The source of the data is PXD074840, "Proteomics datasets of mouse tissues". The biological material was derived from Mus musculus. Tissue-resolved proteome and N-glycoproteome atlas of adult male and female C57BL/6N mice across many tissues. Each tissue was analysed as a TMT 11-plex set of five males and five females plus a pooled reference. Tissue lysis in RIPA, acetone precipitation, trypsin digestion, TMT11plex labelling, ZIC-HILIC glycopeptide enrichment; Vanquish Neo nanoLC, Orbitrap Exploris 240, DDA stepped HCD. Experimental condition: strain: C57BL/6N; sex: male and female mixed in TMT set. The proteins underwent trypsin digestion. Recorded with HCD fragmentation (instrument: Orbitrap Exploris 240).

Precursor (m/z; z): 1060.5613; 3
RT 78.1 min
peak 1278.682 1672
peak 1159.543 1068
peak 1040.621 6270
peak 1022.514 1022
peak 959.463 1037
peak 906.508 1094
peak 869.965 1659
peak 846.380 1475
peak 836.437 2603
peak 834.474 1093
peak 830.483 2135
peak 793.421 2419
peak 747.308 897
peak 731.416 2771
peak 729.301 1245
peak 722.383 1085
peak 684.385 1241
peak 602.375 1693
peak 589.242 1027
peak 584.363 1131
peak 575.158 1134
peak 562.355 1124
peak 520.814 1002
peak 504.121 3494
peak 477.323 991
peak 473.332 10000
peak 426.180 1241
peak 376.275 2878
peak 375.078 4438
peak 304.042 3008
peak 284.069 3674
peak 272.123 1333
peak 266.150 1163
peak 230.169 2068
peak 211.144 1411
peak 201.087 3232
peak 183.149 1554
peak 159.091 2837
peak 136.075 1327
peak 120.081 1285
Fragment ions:
376.275 → y1 +K(+229.16)
562.355 → y2 +W
722.383 → y3 +C(+57.02)
793.421 → y4 +A
906.508 → y5 +I
1278.682 → y8 +PFQ
684.385 → b11++
869.965 → b14++ +AWN
120.081 → immonium F
136.075 → immonium Y
159.091 → immonium W
230.169 → cleaved tag
Candidate: (+229.16)-REPLGVC(+57.02)VGIGAWNYPFQIAC(+57.02)WK(+229.16) (90%)
Modified residues: a TMT 6/10/11-plex tag on the N-terminus, carbamidomethylation on C7, carbamidomethylation on C21 and a TMT 6/10/11-plex tag on K23 | Molecular formula: C142[13C]8H225N35[15N]2O35S2 | Precursor mass error: +0.2 ppm | Matched intensity: 25% | Backbone bonds with an ion: 8 of 22 | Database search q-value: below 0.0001 | Source protein: 4-trimethylaminobutyraldehyde dehydrogenase (Aldh9a1, Q9JLJ2) | Residues: 144-166 | Organism: Mus musculus